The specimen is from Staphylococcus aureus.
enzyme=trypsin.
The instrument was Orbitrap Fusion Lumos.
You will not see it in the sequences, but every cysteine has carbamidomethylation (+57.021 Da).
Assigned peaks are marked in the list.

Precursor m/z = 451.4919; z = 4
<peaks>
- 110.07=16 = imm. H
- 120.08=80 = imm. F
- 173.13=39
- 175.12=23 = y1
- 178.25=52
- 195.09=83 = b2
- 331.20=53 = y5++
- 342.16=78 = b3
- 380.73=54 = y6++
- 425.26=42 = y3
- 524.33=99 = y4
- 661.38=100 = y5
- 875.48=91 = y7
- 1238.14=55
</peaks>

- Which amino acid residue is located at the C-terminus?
  Arginine, i.e. R.

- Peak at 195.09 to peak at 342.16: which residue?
  Observed 147.07, residue mass 147.07, matched to phenylalanine (F).

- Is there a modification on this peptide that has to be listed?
  No, none to report.

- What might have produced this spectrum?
  GHFVSPGFVDVHVHLR (near certain, 99%)

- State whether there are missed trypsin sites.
  Zero.

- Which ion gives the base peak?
  That's y5 at m/z 661.38, in other words the last 5 residues (HVHLR), charge 1+.